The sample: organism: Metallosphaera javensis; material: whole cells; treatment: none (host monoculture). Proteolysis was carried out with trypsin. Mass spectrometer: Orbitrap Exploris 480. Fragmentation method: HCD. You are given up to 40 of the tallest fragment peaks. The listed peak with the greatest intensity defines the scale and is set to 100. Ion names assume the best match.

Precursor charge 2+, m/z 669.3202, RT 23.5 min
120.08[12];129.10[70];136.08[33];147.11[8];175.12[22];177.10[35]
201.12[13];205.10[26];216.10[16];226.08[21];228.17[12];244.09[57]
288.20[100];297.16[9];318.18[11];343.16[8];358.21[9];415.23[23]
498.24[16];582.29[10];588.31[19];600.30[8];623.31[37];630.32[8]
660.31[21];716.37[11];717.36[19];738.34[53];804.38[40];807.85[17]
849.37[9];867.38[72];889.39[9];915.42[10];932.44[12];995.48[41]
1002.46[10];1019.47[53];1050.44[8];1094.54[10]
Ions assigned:
m/z 175.12: y1 +R
m/z 288.20: y2 +L
m/z 623.31: y5 +GYD
m/z 738.34: y6 +N(deam)
m/z 867.38: y7 +E
m/z 995.48: y8 +K
m/z 498.24: y8++
m/z 1094.54: y9 +V
m/z 244.09: b2 +EN
m/z 343.16: b3 +V
m/z 600.30: b5 +KE
m/z 1050.44: b9
m/z 849.37: y7-H2O
m/z 226.08: b2-H2O
m/z 582.29: b5-H2O
m/z 216.10: a2
m/z 660.31: precursor-H2O++
m/z 228.17: internal-VK
m/z 136.08: Y immonium
Leading candidate: ENVKEN(deam)GYDLR (secure)
Chemical formula: C56H88N16O22
Cleavages seen: 7 of 10
Precursor neutral mass: 1336.626 Da